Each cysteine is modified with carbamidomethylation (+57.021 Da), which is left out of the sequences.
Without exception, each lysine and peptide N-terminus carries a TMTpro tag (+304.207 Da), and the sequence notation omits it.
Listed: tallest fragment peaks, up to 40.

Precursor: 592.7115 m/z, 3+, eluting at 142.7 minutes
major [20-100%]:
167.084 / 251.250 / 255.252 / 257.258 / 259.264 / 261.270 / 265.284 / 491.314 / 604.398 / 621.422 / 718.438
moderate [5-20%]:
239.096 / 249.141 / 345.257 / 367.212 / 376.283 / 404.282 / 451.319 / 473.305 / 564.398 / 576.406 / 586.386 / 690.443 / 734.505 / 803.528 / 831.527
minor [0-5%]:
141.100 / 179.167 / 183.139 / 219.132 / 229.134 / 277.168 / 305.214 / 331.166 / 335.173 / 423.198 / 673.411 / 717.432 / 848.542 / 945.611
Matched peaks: b4 = 718.438, y3 = 621.422, b3 = 604.398, b2 = 491.314, y1 = 451.319, b5 = 831.527, b1 = 404.282, y2 = 564.398, a4 = 690.443, a5 = 803.528, y4 = 734.505, y6^2+ = 473.305, a3 = 576.406, a1 = 376.283, b3-18 = 586.386, cleaved tag = 305.214, y5 = 848.542, y6 = 945.611
ID: VSLNLPNIGIK
How sure: 99%
Elemental formula: C69[13C]14H144N16[15N]4O21
Precursor mass error: -2.2 ppm
Backbone bonds with an ion: 10 of 10
Order not fixed by the main ion series: none

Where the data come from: Sample species: Cricetulus griseus. Sample conditions: run type: fraction series; strain: CHO-K1 GS; material: cells; extract: tryptic peptides, high pH reversed-phase fraction; fraction: fraction 4. The protease here was trypsin. Analysis was carried out on timsTOF Pro.